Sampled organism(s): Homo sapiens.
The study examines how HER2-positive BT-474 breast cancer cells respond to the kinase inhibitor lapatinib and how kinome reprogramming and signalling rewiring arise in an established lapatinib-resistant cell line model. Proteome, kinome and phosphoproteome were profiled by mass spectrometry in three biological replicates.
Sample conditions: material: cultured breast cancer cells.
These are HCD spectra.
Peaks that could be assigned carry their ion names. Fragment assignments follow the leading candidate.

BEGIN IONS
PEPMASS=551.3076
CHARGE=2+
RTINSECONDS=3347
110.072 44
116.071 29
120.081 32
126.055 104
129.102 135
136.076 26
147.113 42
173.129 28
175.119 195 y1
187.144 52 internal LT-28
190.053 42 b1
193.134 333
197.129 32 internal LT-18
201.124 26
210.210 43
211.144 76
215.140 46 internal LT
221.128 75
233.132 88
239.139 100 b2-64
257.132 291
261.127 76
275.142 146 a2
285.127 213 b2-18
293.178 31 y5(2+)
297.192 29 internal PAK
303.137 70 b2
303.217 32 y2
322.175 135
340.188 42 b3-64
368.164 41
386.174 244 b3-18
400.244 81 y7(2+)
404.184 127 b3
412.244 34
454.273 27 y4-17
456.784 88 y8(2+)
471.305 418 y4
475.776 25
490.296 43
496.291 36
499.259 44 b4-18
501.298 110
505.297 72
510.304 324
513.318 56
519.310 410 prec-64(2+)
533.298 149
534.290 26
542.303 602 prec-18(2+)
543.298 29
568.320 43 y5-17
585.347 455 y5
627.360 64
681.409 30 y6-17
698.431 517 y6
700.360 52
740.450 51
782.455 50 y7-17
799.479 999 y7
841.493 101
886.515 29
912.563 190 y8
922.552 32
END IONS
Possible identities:
1) [+42.0106]-M[+15.9949]LTINPAKR [almost certain]
Modified residues: acetylation on the N-terminus and oxidation on M1 | Error: -0.5 ppm | Share of listed intensity explained: 65% | Backbone bonds with an ion: 7 of 8 | Stretches of unproven order: P6-A7